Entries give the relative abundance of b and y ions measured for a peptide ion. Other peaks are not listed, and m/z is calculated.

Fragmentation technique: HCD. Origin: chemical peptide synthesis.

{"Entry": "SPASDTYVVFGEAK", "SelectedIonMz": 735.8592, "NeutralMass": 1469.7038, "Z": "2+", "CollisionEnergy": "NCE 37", "peakList": [[147.113, 26, "y1"], [185.092, 100, "b2"], [218.150, 47, "y2"], [256.129, 59, "b3"], [343.161, 8, "b4"], [347.193, 10, "y3"], [404.214, 52, "y4"], [458.188, 7, "b5"], [551.282, 80, "y5"], [559.236, 4, "b6"], [650.351, 53, "y6"], [722.299, 4, "b7"], [749.419, 25, "y7"], [821.368, 4, "b8"], [912.483, 16, "y8"], [1013.530, 12, "y9"], [1128.557, 9, "y10"], [1215.589, 22, "y11"], [1286.626, 18, "y12"]]}

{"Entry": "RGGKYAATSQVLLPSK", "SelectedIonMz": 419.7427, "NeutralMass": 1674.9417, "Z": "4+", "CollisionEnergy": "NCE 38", "peakList": [[147.113, 36, "y1"], [166.102, 3, "y3++"], [234.145, 45, "y2"], [271.151, 2, "b3"], [281.658, 1, "b5++"], [317.177, 4, "b6++"], [331.198, 100, "y3"], [352.696, 4, "b7++"], [399.246, 5, "b4"], [403.219, 8, "b8++"], [444.282, 20, "y4"], [446.735, 8, "b9++"], [510.765, 8, "b10++"], [557.366, 6, "y5"], [560.299, 2, "b11++"], [562.310, 4, "b5"], [633.347, 7, "b6"], [656.434, 2, "y6"], [704.384, 8, "b7"], [805.432, 3, "b8"], [892.464, 2, "b9"], [1020.522, 2, "b10"]]}

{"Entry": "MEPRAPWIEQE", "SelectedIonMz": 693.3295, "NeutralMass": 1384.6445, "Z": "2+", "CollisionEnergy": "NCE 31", "peakList": [[148.060, 40, "y1"], [261.090, 61, "b2"], [276.119, 65, "y2"], [341.671, 2, "b6++"], [405.162, 15, "y3"], [434.710, 9, "b7++"], [491.252, 22, "b8++"], [514.244, 17, "b4"], [518.246, 7, "y4"], [555.774, 13, "b9++"], [563.288, 17, "y9++"], [585.281, 28, "b5"], [619.803, 6, "b10++"], [801.378, 9, "y6"], [868.413, 78, "b7"], [872.415, 4, "y7"], [981.497, 100, "b8"], [1028.516, 2, "y8"], [1110.540, 96, "b9"], [1125.569, 62, "y9"], [1238.599, 7, "b10"], [1254.611, 3, "y10"]]}